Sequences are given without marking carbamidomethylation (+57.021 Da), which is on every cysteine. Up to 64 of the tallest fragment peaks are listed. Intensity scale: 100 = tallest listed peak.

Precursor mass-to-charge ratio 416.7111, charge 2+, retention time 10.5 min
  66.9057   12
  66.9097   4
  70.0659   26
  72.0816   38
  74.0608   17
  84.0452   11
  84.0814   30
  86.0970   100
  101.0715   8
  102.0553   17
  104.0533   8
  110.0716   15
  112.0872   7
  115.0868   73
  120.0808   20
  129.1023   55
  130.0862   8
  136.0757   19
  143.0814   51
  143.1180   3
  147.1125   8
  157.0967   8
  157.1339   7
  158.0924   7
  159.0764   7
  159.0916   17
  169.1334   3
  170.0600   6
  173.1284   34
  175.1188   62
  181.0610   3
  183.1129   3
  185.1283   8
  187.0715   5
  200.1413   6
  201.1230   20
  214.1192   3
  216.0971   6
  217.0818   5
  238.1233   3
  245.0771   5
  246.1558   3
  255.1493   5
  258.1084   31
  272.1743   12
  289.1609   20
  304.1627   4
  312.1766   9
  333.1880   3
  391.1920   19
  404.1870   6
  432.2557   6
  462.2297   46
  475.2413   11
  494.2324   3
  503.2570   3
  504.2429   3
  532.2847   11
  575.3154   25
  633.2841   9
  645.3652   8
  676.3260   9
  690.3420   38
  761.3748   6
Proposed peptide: AADLASER
Assignment confidence: 99%
Elemental formula: C33H57N11O14
Calculated mass: 831.4086 Da
Error: -1.2 ppm
Explained intensity: 51%
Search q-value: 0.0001
From protein: Holliday junction branch migration complex subunit RuvA (ruvA, Q1D2J5)
Organism: Myxococcus xanthus
Neutral mass: 831.408 Da
Ion assignments:
y1: 175.1188
y2: 304.1627
y3: 391.1920
y4: 462.2297
y5: 575.3154
y6: 690.3420
y7: 761.3748
b2: 143.0814
b3: 258.1084
y1-NH3: 158.0924
a2: 115.0868
internal LA-CO: 157.1339
internal AS: 159.0764
internal LA: 185.1283
internal AD: 187.0715
internal SE: 217.0818
imm E-H2O: 84.0452
imm L/I: 86.0970
imm E: 102.0553
imm R-NH3: 112.0872

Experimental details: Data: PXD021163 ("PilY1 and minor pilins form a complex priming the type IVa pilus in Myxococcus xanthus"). This sample is of Myxococcus xanthus DK 1622 origin. Sample conditions: strain: DK1622 derivative. Digestion was done with trypsin. The experiment used Q Exactive as its mass spectrometer.